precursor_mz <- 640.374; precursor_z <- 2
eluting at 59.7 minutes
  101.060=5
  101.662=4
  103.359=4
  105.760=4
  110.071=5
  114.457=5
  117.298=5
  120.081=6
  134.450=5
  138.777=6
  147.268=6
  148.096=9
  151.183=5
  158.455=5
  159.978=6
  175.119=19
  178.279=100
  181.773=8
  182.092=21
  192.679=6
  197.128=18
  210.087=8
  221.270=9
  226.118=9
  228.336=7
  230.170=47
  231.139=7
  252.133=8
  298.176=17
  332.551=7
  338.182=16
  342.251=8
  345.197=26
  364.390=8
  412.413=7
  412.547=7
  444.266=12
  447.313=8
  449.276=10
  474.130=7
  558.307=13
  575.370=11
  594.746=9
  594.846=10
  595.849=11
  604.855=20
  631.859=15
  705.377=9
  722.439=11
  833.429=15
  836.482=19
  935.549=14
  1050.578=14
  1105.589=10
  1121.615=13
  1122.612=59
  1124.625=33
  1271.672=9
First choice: [TMT6plex]-N[Deamidated]NVFQAK[TMT6plex] [very likely]; else [TMT6plex]-N[Deamidated]VNFQAK[TMT6plex] [long shot]
Two adjacent residues could be the other way round.
Calculated monoisotopic mass: 1278.7338 Da
Backbone bonds with an ion: 4 of 6
Neutral mass: 1278.733 Da
Fragment assignments, assuming the first: 230.170 is whole tag | 345.197 is b1 | 631.859 is parent-NH3++ | 833.429 is b5 | 935.549 is y6 | 558.307 is b3 | 722.439 is y4 | 575.370 is y3 | 705.377 is b4 | 447.313 is y2 | 120.081 is immonium F

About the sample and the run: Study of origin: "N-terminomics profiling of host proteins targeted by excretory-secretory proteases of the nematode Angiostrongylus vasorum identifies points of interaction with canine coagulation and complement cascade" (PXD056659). Organisms in this study: Canis lupus familiaris and Angiostrongylus vasorum. Sample details: material: plasma (citrate); health: healthy; tmt channels: Angiostrongylus vasorum ESP-treated and PBS control, 5 dogs each; extract: post-polymer N-terminal peptides (TAILS). Protease: trypsin. The spectra come from Orbitrap Fusion Lumos, and fragmentation was by HCD.